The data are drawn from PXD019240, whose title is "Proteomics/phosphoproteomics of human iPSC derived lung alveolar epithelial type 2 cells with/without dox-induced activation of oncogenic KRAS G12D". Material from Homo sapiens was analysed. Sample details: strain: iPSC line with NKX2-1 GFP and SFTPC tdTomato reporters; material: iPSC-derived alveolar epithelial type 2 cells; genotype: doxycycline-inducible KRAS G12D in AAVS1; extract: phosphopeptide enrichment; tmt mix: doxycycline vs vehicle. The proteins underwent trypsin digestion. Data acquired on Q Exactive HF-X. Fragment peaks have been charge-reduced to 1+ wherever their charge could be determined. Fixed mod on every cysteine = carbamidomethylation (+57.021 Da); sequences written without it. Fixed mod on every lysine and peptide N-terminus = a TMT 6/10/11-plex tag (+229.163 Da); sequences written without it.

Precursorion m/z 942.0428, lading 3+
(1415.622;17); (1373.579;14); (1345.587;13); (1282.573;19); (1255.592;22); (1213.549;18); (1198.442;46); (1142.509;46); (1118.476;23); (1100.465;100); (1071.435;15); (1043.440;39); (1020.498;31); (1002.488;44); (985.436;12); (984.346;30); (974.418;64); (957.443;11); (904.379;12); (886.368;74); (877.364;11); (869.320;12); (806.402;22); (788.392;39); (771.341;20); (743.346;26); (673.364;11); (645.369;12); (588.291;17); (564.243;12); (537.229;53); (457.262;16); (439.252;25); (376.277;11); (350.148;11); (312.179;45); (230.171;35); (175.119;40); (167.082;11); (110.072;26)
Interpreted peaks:
imm. H: 110.072
y1: 175.119
whole tag: 230.171
y2: 312.179
int(PHD): 350.148
b3-H3PO4: 537.229
int(PHDVD): 564.243
y4: 588.291
b5-H3PO4: 771.341
b5: 869.320
y6: 877.364
b6-H3PO4: 886.368
y7: 974.418
b6: 984.346
b7-H3PO4: 985.436
y8-H3PO4: 1043.440
b8-H3PO4: 1100.465
y9-H3PO4: 1142.509
b8: 1198.442
b9-H3PO4: 1213.549
y10-H3PO4: 1255.592
b10-H3PO4: 1373.579
y11-H3PO4: 1415.622
Interpretation: S[+79.9663]AS[+79.9663]PHDVDLCLVS[+79.9663]PCEFEHR - moderate, 80%